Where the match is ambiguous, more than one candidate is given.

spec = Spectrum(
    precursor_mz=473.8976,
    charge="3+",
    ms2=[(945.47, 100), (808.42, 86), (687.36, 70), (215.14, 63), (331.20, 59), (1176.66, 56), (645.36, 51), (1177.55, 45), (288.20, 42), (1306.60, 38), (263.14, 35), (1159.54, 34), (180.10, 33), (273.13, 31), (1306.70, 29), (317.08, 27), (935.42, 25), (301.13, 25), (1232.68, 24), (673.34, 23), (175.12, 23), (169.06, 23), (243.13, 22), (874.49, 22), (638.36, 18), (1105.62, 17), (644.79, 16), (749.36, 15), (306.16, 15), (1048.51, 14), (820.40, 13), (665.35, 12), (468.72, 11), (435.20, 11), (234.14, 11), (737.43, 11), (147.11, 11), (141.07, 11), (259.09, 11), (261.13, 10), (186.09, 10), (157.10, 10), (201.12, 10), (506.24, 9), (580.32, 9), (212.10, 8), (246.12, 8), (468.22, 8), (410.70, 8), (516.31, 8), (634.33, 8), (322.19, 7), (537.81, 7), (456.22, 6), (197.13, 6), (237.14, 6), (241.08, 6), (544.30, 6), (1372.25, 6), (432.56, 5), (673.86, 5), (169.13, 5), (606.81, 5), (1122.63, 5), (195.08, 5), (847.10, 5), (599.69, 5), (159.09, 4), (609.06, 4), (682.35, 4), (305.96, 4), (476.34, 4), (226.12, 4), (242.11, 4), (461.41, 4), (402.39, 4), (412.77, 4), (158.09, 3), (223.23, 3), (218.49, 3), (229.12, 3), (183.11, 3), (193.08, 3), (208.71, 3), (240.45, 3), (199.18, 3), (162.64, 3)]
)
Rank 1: LEELDADKAEMR
Posterior probability: 0.99
Protein match: ATP-binding cassette sub-family F member 2 (Abcf2, Q99LE6) | Protein's organism: Mus musculus
Annotation: 175.12 (y1 +R); 306.16 (y2 +M); 435.20 (y3 +E); 506.24 (y4 +A); 634.33 (y5 +K); 749.36 (y6 +D); 820.40 (y7 +A); 410.70 (y7 2+); 935.42 (y8 +D); 468.22 (y8 2+); 1048.51 (y9 +L); 1177.55 (y10 +E); 1306.60 (y11 +E); 243.13 (b2 +LE); 158.09 (y1-NH3); 1159.54 (y10-H2O); 644.79 (y11-H2O 2+); 215.14 (a2)

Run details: Sample source (organism): Mus musculus. Recorded for this sample: material: RNA pull-down eluate from differentiated neuronal cell lysate; extract: desthiobiotinylated RNA affinity purification. Cleaved with trypsin. Instrument: Q Exactive HF. Where isotope peaks gave a fragment's charge, it was converted to its singly charged m/z.